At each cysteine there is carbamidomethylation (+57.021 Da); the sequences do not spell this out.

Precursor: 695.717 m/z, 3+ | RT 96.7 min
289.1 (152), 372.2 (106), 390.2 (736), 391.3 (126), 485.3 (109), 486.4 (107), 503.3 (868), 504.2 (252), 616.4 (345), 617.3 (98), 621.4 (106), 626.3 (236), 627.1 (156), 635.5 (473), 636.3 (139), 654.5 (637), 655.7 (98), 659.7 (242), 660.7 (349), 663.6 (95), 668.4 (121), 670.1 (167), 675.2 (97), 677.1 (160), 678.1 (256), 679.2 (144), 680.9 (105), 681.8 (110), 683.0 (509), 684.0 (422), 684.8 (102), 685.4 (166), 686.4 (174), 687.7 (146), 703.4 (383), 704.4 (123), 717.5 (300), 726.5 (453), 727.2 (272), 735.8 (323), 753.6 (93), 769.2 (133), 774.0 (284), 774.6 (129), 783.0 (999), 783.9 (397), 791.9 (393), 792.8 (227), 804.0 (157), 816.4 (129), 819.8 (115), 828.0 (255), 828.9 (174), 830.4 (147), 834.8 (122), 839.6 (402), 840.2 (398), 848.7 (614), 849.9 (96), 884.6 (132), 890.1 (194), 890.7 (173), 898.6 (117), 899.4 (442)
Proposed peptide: ISVPRDVMLEELSLLTNR
How sure: 99%
Modifications: none
Theoretical neutral mass: 2084.1300 Da
Protein: Myozenin-1 (Myoz1, Q9JK37)
Protein positions: 38-55
Taxon: Mus musculus
Residues whose order the peaks leave open: I1-D6, V7-M8, L9-E11, N17-R18
Assignments:
289.1 152 y2
372.2 106 y3-H2O
390.2 736 y3
391.3 126 y3 isotope
485.3 109 y4-H2O
486.4 107 unknown
503.3 868 y4
504.2 252 y4 isotope
616.4 345 y5
617.3 98 y5 isotope
621.4 106 unknown
626.3 236 unknown
627.1 156 unknown
635.5 473 b11++
636.3 139 unknown
654.5 637 unknown
655.7 98 unknown
659.7 242 unknown
660.7 349 unknown
663.6 95 unknown
668.4 121 b6
670.1 167 unknown
675.2 97 unknown
677.1 160 unknown
678.1 256 unknown
679.2 144 unknown
680.9 105 unknown
681.8 110 unknown
683.0 509 unknown
684.0 422 unknown
684.8 102 unknown
685.4 166 unknown
686.4 174 unknown
687.7 146 unknown
703.4 383 y6
704.4 123 y6 isotope
717.5 300 unknown
726.5 453 unknown
727.2 272 unknown
735.8 323 b13++
753.6 93 unknown
769.2 133 unknown
774.0 284 unknown
774.6 129 unknown
783.0 999 unknown
783.9 397 unknown
791.9 393 b14++
792.8 227 unknown
804.0 157 unknown
816.4 129 y7
819.8 115 unknown
828.0 255 unknown
828.9 174 unknown
830.4 147 unknown
834.8 122 unknown
839.6 402 unknown
840.2 398 unknown
848.7 614 b15++
849.9 96 unknown
884.6 132 unknown
890.1 194 unknown
890.7 173 unknown
898.6 117 b8
899.4 442 b16++

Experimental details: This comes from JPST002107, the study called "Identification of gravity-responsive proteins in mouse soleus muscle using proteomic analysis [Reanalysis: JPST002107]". The analysed material came from Mus musculus. The protease used was trypsin. Mass spectrometer LTQ Orbitrap Elite, fragmentation CID. Fragment tolerance: 0.5 m/z.